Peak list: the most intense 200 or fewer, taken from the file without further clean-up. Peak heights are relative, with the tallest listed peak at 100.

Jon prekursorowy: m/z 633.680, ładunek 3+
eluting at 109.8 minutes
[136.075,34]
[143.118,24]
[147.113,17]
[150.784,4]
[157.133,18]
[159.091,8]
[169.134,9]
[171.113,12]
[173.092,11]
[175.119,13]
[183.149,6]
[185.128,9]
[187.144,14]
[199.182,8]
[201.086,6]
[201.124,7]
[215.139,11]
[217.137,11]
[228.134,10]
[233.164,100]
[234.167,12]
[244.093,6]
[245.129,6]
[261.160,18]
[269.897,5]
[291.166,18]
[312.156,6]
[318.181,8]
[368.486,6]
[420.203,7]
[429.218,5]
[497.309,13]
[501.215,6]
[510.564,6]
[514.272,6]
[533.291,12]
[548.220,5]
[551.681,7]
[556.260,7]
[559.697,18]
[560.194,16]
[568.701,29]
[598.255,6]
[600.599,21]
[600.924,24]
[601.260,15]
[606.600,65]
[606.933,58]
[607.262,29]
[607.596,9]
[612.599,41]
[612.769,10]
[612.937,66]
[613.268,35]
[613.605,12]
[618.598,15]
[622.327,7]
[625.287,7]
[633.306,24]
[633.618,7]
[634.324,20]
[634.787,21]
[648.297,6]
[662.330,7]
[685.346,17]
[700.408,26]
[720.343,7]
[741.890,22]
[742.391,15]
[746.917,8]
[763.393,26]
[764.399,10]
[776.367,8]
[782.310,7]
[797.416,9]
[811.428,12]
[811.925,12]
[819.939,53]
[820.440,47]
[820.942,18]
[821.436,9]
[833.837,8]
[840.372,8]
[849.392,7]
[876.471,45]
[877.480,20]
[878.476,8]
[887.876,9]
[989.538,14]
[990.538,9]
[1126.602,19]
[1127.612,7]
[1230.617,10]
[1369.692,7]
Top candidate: FIGVLNEHILTELEGSK 0.99
Modified residues: none; Molecular formula: C86H139N21O27; Matched intensity: 37%; Bond coverage: 13 of 16; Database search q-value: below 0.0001; Protein: Cyclic-di-AMP phosphodiesterase (BATR1942_18350, A0ABM5M329); Protein positions: 227-243; Stretches of unproven order: F1-I2, N6-E7, G15-S16
Annotation:
m/z 147.113: y1
m/z 233.164: a2
m/z 234.167: a2 M+1
m/z 261.160: b2
m/z 291.166: y3
m/z 318.181: b3
m/z 420.203: y4
m/z 533.291: y5
m/z 662.330: y6
m/z 685.346: y12^2
m/z 741.890: y13^2
m/z 742.391: y13^2 M+1
m/z 763.393: y7
m/z 764.399: y7 M+1
m/z 811.428: y15-NH3^2
m/z 811.925: y15-NH3^2 M+1
m/z 819.939: y15^2
m/z 820.440: y15^2 M+1
m/z 820.942: y15^2 M+2
m/z 821.436: y15^2 M+3
m/z 876.471: y8
m/z 877.480: y8 M+1
m/z 878.476: y8 M+2
m/z 989.538: y9
m/z 990.538: y9 M+1
m/z 1126.602: y10
m/z 1127.612: y10 M+1
m/z 1369.692: y12

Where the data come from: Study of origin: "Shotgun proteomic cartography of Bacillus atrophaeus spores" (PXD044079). Sample organism: Bacillus atrophaeus ATCC 9372. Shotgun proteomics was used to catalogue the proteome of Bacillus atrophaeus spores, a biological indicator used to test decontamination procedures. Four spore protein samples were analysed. Recorded for this sample: strain: ATCC 9372; material: spores; extract: SDS-PAGE single band, trypsin digest. Cleavage enzyme: trypsin. Run on Q Exactive HF.